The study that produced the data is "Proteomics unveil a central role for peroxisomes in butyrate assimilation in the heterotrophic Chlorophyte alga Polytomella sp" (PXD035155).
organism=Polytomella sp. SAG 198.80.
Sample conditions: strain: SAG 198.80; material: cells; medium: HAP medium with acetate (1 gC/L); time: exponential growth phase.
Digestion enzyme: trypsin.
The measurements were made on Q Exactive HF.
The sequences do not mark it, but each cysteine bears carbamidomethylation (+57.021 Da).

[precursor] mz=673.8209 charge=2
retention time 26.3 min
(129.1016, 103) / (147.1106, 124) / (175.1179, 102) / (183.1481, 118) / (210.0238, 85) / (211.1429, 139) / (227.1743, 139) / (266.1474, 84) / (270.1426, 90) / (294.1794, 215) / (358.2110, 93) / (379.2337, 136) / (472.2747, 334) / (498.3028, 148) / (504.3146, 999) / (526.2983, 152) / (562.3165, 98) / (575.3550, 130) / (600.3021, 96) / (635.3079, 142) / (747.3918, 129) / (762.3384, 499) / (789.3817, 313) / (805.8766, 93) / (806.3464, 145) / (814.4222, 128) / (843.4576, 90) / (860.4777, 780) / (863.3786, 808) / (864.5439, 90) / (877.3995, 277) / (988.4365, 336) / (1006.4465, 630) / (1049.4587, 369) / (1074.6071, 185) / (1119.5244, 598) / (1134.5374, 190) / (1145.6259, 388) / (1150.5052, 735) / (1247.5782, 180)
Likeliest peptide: VPTWTGGGPGMMR
Chance of being right: 99%
PTMs: none
Molecular formula: C58H91N17O16S2
Calculated mass: 1345.6271 Da
Explained intensity: 24%
Cleavages seen: 5 of 12
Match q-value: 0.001
Source protein: Cytokinin riboside 5'-monophosphate phosphoribohydrolase (PPAR00522_LOCUS1084, A0A7S0Y9S3)
Residues: 135-147
Observed mass: 1345.627 Da
Marked peaks:
175.1179: y1
762.3384: y8
863.3786: y9
1049.4587: y10
1150.5052: y11